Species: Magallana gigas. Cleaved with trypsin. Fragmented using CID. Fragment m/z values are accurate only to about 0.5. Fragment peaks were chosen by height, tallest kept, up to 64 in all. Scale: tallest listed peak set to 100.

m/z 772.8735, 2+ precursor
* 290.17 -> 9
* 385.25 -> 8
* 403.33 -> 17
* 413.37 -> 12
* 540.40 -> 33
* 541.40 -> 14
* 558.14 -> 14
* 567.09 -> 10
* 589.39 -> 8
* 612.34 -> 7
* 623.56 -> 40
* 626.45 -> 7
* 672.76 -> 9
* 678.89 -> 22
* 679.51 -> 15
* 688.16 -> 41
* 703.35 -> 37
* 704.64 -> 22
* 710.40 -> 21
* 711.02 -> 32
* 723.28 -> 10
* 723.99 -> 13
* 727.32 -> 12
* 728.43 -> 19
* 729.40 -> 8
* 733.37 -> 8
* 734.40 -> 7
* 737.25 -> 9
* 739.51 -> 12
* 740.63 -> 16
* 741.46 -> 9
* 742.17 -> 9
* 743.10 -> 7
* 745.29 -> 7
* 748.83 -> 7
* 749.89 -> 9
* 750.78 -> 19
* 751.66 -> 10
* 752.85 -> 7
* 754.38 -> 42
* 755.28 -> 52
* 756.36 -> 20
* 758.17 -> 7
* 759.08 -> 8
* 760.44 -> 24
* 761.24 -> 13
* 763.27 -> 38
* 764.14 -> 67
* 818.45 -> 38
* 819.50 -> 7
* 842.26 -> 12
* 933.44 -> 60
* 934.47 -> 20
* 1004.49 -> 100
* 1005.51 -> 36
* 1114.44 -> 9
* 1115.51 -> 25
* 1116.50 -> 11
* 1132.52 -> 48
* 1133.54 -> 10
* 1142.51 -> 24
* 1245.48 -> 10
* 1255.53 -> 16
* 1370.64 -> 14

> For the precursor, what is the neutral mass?
1543.732 Da, obtained as 2 × (m/z − 1.00728).

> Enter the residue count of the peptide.
13 residues long.

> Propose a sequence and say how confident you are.
VAELQADDYHLDR (very strong, 99%)

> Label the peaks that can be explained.
y2+ (290.17), a4+ or y3-H2O+ (385.25), y3+ (403.33), b4+ (413.37), y4+ (540.40), y9++ (567.09), b6+ (612.34), y10++ (623.56), y11++ (688.16), y5+ (703.35), b7-NH3+ (710.40), b7+ (727.32), precursor-H2O++ (764.14), y6+ (818.45), y6+ iso1 (819.50), y7+ (933.44), y7+ iso1 (934.47), y8+ (1004.49), y9-NH3+ (1115.51), y9-NH3+ iso1 (1116.50), y9+ (1132.52), y9+ iso1 (1133.54), b10+ (1142.51), y10+ (1245.48), b11+ (1255.53), b12+ (1370.64)

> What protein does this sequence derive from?
Golgi apparatus protein 1 (A0A8W8K097), residues 270 to 282; number of other genes with the same peptide: 2.

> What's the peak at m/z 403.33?
The identity of the m/z 403.33 peak is y3+: the last 3 residues (LDR), charge 1+.

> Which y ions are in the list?
y2, y3, y4, y5, y6, y7, y8, y9, y10 and y11.

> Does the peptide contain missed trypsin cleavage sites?
It has none.